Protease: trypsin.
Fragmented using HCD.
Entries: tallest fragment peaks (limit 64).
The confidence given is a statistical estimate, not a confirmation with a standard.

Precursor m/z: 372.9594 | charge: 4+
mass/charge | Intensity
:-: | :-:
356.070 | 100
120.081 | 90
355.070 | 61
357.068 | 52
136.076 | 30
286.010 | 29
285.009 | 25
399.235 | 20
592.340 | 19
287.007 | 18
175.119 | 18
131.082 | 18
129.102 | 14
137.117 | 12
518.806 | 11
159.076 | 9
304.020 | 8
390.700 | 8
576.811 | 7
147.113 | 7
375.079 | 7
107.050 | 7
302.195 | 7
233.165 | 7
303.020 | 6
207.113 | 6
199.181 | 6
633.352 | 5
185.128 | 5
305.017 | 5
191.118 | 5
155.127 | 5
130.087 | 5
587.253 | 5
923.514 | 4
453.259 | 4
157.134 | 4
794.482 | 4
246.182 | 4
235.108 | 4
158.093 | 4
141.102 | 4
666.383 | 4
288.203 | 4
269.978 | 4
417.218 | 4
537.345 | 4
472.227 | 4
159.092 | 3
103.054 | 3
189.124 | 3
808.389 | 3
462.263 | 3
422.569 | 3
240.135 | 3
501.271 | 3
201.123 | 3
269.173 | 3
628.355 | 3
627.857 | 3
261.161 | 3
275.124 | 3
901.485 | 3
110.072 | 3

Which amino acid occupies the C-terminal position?
Lysine (K).

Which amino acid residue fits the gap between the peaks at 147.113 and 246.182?
The observed gap, 99.069, agrees with the residue mass of valine (V), 99.068.

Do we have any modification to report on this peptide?
No modification to report.

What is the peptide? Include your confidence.
FSAFLEKEYKVK, almost certain

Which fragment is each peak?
{"120.081": "immonium F", "136.076": "immonium Y", "592.340": "y9++", "129.102": "y1-H2O", "518.806": "y8++", "147.113": "y1", "207.113": "a2", "130.087": "y1-NH3", "923.514": "y7", "453.259": "y7-H2O++", "794.482": "y6", "246.182": "y2", "235.108": "b2", "666.383": "y5", "537.345": "y4", "462.263": "y7++", "269.173": "y4++", "628.355": "y10++ M+1", "627.857": "y10++"}